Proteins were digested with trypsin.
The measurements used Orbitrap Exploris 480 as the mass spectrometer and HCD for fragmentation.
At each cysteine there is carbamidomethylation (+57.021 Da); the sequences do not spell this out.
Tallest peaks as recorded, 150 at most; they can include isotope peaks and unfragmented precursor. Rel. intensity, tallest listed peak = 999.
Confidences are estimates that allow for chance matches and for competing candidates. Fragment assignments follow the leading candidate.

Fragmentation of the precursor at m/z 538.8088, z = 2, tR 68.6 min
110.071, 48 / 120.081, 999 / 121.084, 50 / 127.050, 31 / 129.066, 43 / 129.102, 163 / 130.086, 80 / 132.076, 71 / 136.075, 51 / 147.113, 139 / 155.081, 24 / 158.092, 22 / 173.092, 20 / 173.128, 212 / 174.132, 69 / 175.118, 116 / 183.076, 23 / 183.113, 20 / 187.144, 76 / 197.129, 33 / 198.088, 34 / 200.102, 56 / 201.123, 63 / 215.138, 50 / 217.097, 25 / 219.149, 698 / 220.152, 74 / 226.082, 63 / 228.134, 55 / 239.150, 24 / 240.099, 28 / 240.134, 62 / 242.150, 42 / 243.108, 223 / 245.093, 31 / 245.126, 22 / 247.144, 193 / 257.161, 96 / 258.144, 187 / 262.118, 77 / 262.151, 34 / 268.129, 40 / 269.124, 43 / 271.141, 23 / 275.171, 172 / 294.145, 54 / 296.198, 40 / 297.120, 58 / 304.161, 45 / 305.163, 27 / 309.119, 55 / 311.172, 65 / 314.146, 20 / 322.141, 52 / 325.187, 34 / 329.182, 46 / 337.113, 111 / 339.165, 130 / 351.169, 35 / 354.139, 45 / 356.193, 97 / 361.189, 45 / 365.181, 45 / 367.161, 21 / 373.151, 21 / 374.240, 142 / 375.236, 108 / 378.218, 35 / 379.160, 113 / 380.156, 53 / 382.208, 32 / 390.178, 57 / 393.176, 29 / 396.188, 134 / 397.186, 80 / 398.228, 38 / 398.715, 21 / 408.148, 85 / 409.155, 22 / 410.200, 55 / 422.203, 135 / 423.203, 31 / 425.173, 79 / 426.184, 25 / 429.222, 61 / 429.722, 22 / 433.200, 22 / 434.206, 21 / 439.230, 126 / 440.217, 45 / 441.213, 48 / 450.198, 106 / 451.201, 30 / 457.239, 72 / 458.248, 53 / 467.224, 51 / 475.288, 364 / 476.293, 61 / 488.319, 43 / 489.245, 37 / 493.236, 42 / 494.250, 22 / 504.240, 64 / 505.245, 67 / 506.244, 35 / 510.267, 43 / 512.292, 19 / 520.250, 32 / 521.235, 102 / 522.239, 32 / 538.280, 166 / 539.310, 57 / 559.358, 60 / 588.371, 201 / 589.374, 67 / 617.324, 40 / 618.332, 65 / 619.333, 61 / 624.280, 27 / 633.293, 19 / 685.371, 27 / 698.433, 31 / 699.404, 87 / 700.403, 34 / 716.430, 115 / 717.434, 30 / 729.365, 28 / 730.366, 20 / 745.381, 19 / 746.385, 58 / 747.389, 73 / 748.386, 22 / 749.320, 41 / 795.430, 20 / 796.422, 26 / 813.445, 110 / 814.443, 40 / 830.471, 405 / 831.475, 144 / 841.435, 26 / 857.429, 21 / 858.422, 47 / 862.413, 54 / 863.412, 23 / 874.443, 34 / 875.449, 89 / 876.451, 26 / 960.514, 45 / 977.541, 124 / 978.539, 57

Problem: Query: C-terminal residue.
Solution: Lysine [K].

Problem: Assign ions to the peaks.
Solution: 120.081 [F immonium]; 121.084 [F immonium isotope]; 129.102 [y1-H2O]; 130.086 [y1-NH3]; 147.113 [y1]; 173.128 [internal TV-CO]; 174.132 [internal TV-CO isotope]; 183.113 [internal TV-H2O]; 187.144 [internal IT-CO]; 197.129 [internal IT-H2O]; 201.123 [internal TV]; 215.138 [internal IT]; 219.149 [a2]; 220.152 [a2 isotope]; 228.134 [internal VQ]; 242.150 [internal QI]; 243.108 [internal NQ]; 247.144 [b2]; 257.161 [y2-H2O]; 258.144 [y2-NH3]; 262.118 [internal FN]; 275.171 [y2]; 311.172 [internal TVQ-H2O]; 329.182 [internal TVQ]; 356.193 [internal NQI]; 361.189 [b3]; 374.240 [y3]; 390.178 [internal FNQ]; 457.239 [internal NQIT]; 475.288 [y4]; 476.293 [y4 isotope]; 489.245 [b4]; 588.371 [y5]; 589.374 [y5 isotope]; 685.371 [b6-H2O]; 699.404 [y6-NH3]; 700.403 [y6-NH3 isotope]; 716.430 [y6]; 717.434 [y6 isotope]; 813.445 [y7-NH3]; 814.443 [y7-NH3 isotope]; 830.471 [y7]; 831.475 [y7 isotope]; 960.514 [y8-NH3]; 977.541 [y8]; 978.539 [y8 isotope]

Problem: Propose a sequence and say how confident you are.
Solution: VFNQITVQK
ID confidence: 99%
Lower-ranked matches: -

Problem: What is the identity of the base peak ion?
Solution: The ion at m/z 120.081 is F immonium, corresponding to the immonium ion of phenylalanine.

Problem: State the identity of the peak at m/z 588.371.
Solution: The signal at m/z 588.371 is annotated y5: the last 5 residues (ITVQK), charge 1+.